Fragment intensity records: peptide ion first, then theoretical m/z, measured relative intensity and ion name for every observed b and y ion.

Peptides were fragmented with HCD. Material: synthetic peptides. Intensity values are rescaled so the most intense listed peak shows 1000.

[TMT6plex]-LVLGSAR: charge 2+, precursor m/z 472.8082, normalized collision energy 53
<peaks>
175.119=780 "y_1"
246.156=100 "y_2"
333.188=40 "y_3"
343.254=1000 "b_1"
390.210=80 "y_4"
442.323=660 "b_2"
503.294=70 "y_5"
555.407=160 "b_3"
602.362=50 "y_6"
612.428=150 "b_4"
699.460=20 "b_5"
</peaks>

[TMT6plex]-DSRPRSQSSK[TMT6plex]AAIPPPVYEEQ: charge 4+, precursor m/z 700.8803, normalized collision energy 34
<peaks>
147.076=320 "y_1"
276.119=40 "y_2"
345.197=170 "b_1"
553.649=30 "b_11+++"
568.225=10 "y_4"
577.328=250 "b_12+++"
588.330=20 "b_3"
615.023=1000 "b_13+++"
647.374=530 "b_14+++"
679.725=370 "b_15+++"
685.383=20 "b_4"
712.076=170 "b_16+++"
745.099=310 "b_17+++"
799.453=90 "b_18+++"
829.971=20 "b_11++"
842.467=70 "b_19+++"
861.399=10 "y_7"
865.489=120 "b_12++"
885.482=30 "b_20+++"
922.031=150 "b_13++"
958.452=30 "y_8"
1117.145=40 "b_17++"
</peaks>

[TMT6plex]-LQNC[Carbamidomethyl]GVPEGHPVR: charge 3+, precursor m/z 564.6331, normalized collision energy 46
<peaks>
175.119=410 "y_1"
254.653=20 "y_4++"
274.187=30 "y_2"
283.164=10 "y_5++"
343.254=840 "b_1"
347.685=40 "y_6++"
371.240=540 "y_3"
396.212=40 "y_7++"
471.313=1000 "b_2"
508.299=90 "y_4"
565.320=530 "y_5"
585.356=450 "b_3"
694.363=240 "y_6"
745.386=340 "b_4"
791.416=650 "y_7"
802.408=440 "b_5"
890.484=10 "y_8"
901.476=20 "b_6"
947.506=20 "y_9"
</peaks>

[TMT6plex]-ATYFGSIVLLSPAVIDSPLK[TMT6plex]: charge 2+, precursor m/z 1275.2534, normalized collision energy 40
<peaks>
301.207=240 "b_1"
376.276=530 "y_1"
402.255=350 "b_2"
489.360=80 "y_2"
565.318=430 "b_3"
586.413=680 "y_3"
673.445=1000 "y_4"
712.387=290 "b_4"
769.408=260 "b_5"
788.472=220 "y_5"
856.440=830 "b_6"
901.556=170 "y_6"
969.524=640 "b_7"
1000.624=80 "y_7"
1068.593=850 "b_8"
1071.661=50 "y_8"
1168.714=350 "y_9"
1181.677=510 "b_9"
1255.746=200 "y_10"
1294.761=220 "b_10"
1368.830=80 "y_11"
1381.793=130 "b_11"
1481.914=80 "y_12"
1580.982=50 "y_13"
</peaks>

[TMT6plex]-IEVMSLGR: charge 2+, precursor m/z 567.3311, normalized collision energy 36
<peaks>
175.119=920 "y_1"
232.140=150 "y_2"
343.254=480 "b_1"
345.224=70 "y_3"
432.257=140 "y_4"
472.297=800 "b_2"
563.297=220 "y_5"
571.365=840 "b_3"
662.365=610 "y_6"
702.406=740 "b_4"
789.438=1000 "b_5"
791.408=860 "y_7"
902.522=200 "b_6"
959.543=410 "b_7"
</peaks>

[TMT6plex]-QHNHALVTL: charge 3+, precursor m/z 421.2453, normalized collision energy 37
<peaks>
132.102=180 "y_1"
233.150=110 "y_2"
248.147=20 "b_2++"
305.169=80 "b_3++"
358.229=60 "b_1"
373.698=1000 "b_4++"
409.217=780 "b_5++"
465.759=130 "b_6++"
495.288=90 "b_2"
609.331=220 "b_3"
746.390=20 "b_4"
817.427=10 "b_5"
</peaks>

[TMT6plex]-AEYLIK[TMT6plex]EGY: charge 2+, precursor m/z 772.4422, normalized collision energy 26
<peaks>
301.207=170 "b_1"
430.250=310 "b_2"
588.873=500 "b_6++"
593.313=170 "b_3"
653.395=1000 "b_7++"
681.905=400 "b_8++"
706.397=270 "b_4"
725.403=340 "y_4"
819.481=280 "b_5"
838.487=230 "y_5"
951.571=140 "y_6"
1114.635=250 "y_7"
1243.677=190 "y_8"
</peaks>